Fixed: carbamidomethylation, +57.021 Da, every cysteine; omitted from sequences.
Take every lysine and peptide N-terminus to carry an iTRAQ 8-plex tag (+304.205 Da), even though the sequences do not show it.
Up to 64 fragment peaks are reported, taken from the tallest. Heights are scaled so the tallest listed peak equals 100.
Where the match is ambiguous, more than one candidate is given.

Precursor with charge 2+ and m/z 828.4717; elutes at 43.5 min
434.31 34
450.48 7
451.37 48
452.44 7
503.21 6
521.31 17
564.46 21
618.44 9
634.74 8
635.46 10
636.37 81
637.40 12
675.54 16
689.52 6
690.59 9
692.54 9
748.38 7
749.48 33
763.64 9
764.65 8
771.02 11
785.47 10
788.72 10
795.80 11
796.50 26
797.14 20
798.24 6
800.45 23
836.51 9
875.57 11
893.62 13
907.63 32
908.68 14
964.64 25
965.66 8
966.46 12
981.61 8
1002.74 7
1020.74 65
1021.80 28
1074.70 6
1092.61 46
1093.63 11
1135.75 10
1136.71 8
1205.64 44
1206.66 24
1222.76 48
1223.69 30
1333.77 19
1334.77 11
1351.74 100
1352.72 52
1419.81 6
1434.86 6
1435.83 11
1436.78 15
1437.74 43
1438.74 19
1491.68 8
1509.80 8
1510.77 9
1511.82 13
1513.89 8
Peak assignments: 451.37 is y1 +K, 564.46 is y2 +I, 692.54 is y3 +Q, 763.64 is y4 +A, 907.63 is y6 +SG, 1020.74 is y7 +L, 1135.75 is y8 +D, 1222.76 is y9 +S, 434.31 is b1 +E, 521.31 is b2 +S, 636.37 is b3 +D, 749.48 is b4 +L, 836.51 is b5 +S, 893.62 is b6 +G, 964.64 is b7 +A, 1092.61 is b8 +Q, 1205.64 is b9 +I, 675.54 is y3-NH3, 1002.74 is y7-H2O, 503.21 is b2-H2O, 618.44 is b3-H2O, 875.57 is b6-H2O, 1074.70 is b8-H2O, 452.44 is y1 isotope, 637.40 is b3 isotope, 908.68 is y6 isotope, 965.66 is b7 isotope, 1021.80 is y7 isotope, 1093.63 is b8 isotope, 1136.71 is y8 isotope, 1206.66 is b9 isotope, 1223.69 is y9 isotope
Best candidate: ESDLSGAQIK, 0.99
Chemical formula: C57[13C]14H122N18[15N]2O24; Monoisotopic mass: 1654.9351 Da; Backbone bonds with an ion: 9 of 9; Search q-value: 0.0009; Neutral mass: 1654.929 Da

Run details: The sample under study is from Rattus rattus. Sample conditions: material: INS-1E insulinoma cells; strain: INS-1E. The proteins underwent trypsin digestion. Acquired on LTQ Orbitrap Velos with CID. Fragment tolerance: 0.5 m/z.